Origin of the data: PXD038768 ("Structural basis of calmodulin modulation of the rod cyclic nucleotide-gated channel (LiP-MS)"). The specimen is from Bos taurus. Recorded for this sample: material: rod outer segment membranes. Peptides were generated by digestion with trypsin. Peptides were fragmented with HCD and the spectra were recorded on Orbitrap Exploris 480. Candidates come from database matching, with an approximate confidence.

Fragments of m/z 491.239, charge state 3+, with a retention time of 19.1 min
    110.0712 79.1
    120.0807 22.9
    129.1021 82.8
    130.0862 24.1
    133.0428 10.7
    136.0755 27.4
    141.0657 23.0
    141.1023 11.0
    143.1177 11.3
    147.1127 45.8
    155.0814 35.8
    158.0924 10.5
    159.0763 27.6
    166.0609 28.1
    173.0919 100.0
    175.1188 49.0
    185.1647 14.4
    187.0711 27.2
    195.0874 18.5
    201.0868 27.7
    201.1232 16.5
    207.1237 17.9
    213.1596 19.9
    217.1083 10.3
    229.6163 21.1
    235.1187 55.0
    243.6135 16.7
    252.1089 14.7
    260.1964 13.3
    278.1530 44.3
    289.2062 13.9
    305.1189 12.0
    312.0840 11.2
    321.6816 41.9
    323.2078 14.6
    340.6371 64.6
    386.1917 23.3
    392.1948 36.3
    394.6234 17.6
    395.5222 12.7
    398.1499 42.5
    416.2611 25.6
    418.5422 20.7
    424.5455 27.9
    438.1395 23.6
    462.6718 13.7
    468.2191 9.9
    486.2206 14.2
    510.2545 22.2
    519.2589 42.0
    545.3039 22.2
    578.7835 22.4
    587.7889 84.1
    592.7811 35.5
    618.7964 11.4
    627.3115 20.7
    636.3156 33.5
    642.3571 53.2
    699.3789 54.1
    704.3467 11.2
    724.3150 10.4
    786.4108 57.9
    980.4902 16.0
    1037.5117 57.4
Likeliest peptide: AEPHGGHSGPELQR - 99%
Monoisotopic mass: 1470.6964 Da | Share of listed intensity explained: 55% | Backbone bonds with an ion: 10 of 13 | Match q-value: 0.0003 | From protein: Sodium-driven chloride bicarbonate exchanger (SLC4A10, Q32LP4) | Species: Bos taurus | Residues the ladder does not order: A1-E2, G6-H7, L12-Q13
Matched peaks: 175.1188 = y1, 416.2611 = y3, 545.3039 = y4, 642.3571 = y5, 321.6816 = y5++, 699.3789 = y6, 786.4108 = y7, 980.4902 = y9, 1037.5117 = y10, 519.2589 = y10++, 587.7889 = y11++, 392.1948 = y11+++, 636.3156 = y12++, 424.5455 = y12+++, 201.0868 = b2, 158.0924 = y1-NH3, 510.2545 = y10-H2O++, 578.7835 = y11-H2O++, 627.3115 = y12-H2O++, 173.0919 = a2, 155.0814 = GP internal, 195.0874 = HG internal, 207.1237 = PH-CO internal, 235.1187 = PH internal, 252.1089 = HGG internal, 486.2206 = PHGGH internal, 110.0712 = imm(H)